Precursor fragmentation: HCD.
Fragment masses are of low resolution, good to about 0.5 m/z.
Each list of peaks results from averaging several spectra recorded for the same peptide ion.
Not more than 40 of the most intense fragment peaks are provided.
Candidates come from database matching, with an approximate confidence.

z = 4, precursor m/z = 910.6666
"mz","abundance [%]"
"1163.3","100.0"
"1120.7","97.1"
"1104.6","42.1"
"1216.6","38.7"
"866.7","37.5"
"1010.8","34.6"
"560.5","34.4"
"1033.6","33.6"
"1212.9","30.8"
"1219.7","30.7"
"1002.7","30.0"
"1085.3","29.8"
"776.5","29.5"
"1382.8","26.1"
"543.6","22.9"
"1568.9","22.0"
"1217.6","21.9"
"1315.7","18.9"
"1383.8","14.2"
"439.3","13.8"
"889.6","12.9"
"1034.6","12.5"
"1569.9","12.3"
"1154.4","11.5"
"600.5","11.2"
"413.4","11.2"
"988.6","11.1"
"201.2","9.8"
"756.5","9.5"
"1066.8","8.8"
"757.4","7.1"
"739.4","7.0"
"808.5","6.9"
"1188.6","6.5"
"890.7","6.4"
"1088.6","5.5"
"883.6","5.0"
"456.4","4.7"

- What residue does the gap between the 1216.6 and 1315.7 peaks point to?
  Measured gap 99.1 versus residue mass 99.1: a match to valine (V).

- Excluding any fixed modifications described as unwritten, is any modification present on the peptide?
  Yes. On the peptide: carbamidomethylation on C17.

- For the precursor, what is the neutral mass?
  3638.637 Da, i.e. (m/z − 1.00728) × 4.

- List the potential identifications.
  PGHFQGNSYDIVSAFQC(+57.02)YGEYVSGSITDEQRK
Confidence: near certain, 99%

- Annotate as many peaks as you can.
  413.4: b8++ or y3-H2O+; 439.3: b4+; 560.5: y4+; 756.5: y13++; 776.5: y6+; 808.5: b8-NH3+; 866.7: y15++; 889.6: y7+; 890.7: y7+ isotope; 988.6: b9+; 1010.8: y17++; 1033.6: y9+; 1034.6: y9+ isotope; 1120.7: y10+; 1154.4: y20-H2O++; 1163.3: y20++; 1188.6: a11+; 1212.9: y21++; 1216.6: b11+; 1217.6: b11+ isotope; 1219.7: y11+; 1315.7: b12+; 1382.8: y12+; 1383.8: y12+ isotope; 1568.9: y14+; 1569.9: y14+ isotope

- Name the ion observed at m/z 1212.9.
  m/z 1212.9 = y21++; the last 21 residues (VSAFQCYGEYVSGSITDEQRK), charge 2+.